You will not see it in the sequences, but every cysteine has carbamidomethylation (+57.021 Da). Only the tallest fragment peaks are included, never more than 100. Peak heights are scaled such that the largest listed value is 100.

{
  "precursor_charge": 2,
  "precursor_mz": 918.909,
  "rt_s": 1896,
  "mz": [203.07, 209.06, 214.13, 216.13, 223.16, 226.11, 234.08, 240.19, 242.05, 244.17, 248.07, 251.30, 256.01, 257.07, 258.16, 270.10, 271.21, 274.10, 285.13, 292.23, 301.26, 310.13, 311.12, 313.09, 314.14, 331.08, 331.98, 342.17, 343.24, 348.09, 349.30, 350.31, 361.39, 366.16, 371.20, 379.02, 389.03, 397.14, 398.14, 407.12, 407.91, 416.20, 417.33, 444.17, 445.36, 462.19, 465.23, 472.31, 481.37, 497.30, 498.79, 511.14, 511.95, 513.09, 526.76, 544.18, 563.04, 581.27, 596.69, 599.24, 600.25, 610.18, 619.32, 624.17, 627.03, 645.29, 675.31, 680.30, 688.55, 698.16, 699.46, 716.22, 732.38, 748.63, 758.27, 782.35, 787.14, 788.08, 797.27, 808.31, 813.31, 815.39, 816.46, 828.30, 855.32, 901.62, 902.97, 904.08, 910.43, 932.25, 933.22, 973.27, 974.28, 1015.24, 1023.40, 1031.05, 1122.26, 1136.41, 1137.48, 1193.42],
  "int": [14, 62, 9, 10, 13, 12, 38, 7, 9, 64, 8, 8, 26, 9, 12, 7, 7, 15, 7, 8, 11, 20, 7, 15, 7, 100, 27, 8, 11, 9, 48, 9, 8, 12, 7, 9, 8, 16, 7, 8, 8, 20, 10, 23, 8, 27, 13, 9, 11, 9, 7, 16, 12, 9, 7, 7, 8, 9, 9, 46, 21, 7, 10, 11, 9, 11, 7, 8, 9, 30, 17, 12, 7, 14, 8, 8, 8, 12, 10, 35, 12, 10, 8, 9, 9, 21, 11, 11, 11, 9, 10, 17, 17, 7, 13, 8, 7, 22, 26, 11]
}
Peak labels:
- y(2) +SK, 234.08
- y(3) +D, 349.30
- y(4) +I, 462.19
- y(5) +H, 599.24
- y(7) +DV, 813.31
- y(8) +C, 973.27
- y(9) +Y, 1136.41
- y(13)^2, 782.35
- b(2) +DS, 203.07
- b(3) +A, 274.10
- b(4) +G, 331.08
- b(5) +I, 444.17
- y(5)-H2O, 581.27
- y(6)-H2O, 680.30
- b(3)-H2O, 256.01
- b(4)-H2O, 313.09
- b(10)-NH3, 1122.26
- a(5), 416.20
- y(3)+i, 350.31
- b(5)+i, 445.36
- y(5)+i, 600.25
Top candidate: DSAGIEQYCDVHIDSK
Confidence: confident, 99%
Mods: only the fixed ones | Molecular formula: C76H117N21O30S | Calculated monoisotopic mass: 1835.7996 Da | Explained intensity: 34% | Cleavages seen: 11 of 15 | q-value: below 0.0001 | Protein match: Uncharacterized protein YwjG (ywjG, P06629) | Taxon: Bacillus subtilis | Precursor neutral mass: 1835.803 Da

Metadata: The sample was taken from Bacillus subtilis subsp. subtilis NCIB 3610 = ATCC 6051 = DSM 10. Experimental condition: strain: NCIB 3610; material: pellicle biofilm cells; time: 28 h. The digestion used trypsin. The data were collected using HCD fragmentation. MS2 resolution: low (0.5 m/z tolerance).